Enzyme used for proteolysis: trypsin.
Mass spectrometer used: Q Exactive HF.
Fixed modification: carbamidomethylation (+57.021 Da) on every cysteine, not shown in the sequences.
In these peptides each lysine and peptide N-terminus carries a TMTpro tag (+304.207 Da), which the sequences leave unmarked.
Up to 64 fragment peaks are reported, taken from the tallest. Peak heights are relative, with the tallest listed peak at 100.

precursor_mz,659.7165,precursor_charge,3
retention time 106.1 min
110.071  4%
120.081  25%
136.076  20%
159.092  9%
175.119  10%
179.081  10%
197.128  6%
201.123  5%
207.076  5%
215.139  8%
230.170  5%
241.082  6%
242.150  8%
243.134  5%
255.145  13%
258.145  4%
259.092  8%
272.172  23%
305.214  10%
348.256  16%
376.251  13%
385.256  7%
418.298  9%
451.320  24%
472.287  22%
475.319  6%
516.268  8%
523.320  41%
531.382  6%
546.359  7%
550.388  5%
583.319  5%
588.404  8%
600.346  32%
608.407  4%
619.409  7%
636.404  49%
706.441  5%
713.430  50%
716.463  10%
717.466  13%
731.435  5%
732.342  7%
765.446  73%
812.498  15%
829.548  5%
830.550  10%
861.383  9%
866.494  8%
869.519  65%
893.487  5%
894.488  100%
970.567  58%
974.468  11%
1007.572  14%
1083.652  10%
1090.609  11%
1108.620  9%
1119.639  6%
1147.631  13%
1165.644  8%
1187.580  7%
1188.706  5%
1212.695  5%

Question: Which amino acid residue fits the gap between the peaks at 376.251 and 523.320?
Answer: Observed 147.069, residue mass 147.068, matched to phenylalanine (F).

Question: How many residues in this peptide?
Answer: It has 15 residues.

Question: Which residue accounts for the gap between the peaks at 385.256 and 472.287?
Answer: Difference 87.031, in line with serine (S) (residue mass 87.032).

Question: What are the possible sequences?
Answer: AFLEELTGVLQSLPR
Chance of being right: 0.99

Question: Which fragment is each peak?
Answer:
  120.081 F immonium
  175.119 y1
  197.128 int LT-H2O
  201.123 int SL
  215.139 int LT
  241.082 int EE-H2O
  242.150 int LQ
  243.134 int LE
  255.145 y2-NH3
  258.145 int TGV
  259.092 int EE
  272.172 y2
  305.214 whole tag
  348.256 a1
  376.251 b1
  385.256 y3
  472.287 y4
  523.320 b2
  583.319 y5-NH3
  600.346 y5
  608.407 a3
  636.404 b3
  713.430 y6
  765.446 b4
  812.498 y7
  866.494 a5
  869.519 y8
  894.488 b5
  970.567 y9
  1007.572 b6
  1083.652 y10
  1090.609 b7-H2O
  1108.620 b7
  1147.631 b8-H2O
  1165.644 b8
  1212.695 y11

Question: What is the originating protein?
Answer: Serine/threonine-protein kinase 11-interacting protein (Stk11ip, A0A8I6AVQ2), residues 928 to 942; it is shared, with other genes numbering 1.

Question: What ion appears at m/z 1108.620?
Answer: You are looking at b7 at m/z 1108.620, which corresponds to the first 7 residues (AFLEELT), charge 1+.